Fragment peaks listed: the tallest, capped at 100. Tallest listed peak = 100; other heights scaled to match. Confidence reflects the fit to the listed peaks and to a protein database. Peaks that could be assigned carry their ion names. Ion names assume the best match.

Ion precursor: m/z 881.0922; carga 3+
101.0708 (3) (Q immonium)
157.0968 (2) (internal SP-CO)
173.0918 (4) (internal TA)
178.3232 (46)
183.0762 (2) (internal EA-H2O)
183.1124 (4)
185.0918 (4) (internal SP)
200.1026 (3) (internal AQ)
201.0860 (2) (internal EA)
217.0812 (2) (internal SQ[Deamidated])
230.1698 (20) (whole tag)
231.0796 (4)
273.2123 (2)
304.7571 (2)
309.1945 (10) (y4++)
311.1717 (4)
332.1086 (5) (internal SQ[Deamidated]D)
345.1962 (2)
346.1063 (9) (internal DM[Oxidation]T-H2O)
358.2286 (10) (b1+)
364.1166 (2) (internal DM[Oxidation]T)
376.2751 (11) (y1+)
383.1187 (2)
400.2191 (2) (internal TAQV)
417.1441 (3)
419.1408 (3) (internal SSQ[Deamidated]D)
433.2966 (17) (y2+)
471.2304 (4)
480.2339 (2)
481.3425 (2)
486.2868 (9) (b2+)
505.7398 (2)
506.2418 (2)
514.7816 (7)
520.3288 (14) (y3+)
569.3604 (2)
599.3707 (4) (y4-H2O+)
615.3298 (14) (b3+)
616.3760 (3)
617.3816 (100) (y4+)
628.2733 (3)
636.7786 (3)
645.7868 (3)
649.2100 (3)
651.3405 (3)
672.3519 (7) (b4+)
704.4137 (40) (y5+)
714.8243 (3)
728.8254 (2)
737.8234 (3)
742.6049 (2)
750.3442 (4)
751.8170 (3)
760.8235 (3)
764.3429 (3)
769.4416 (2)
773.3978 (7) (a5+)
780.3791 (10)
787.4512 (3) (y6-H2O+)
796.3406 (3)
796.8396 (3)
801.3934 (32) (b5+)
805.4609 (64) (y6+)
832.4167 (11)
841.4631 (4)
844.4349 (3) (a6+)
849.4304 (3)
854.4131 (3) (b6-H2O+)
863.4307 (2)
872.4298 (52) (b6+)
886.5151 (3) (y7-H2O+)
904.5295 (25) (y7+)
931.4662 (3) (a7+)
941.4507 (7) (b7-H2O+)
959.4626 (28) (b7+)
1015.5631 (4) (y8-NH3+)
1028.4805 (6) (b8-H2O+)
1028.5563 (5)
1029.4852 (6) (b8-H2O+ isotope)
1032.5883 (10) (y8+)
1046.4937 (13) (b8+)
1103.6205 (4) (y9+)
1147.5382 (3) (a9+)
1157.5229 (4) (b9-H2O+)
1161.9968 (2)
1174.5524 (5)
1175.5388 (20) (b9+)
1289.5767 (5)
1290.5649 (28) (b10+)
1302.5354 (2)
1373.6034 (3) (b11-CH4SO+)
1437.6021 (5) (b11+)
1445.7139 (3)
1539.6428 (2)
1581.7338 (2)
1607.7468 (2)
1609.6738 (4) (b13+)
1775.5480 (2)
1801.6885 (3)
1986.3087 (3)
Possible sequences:
* [TMT6plex]-QQEGEASSQ[Deamidated]DM[Oxidation]TAQVTSPSGK[TMT6plex] (probable, 95%)
Elemental formula: C101[13C]8H179N27[15N]2O44S
Order not fixed by the main ion series: none

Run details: Sampled organism(s): Mus musculus. Experimental condition: strain: C57BL/6J; material: quadriceps muscle; extract: TiO2 phosphopeptide enrichment (acetyl-lysine flow-through); sex: female; mixed groups: young, aged, aged + Corylin, pooled reference. Proteolysis was carried out with trypsin. Acquired on Orbitrap Fusion Lumos.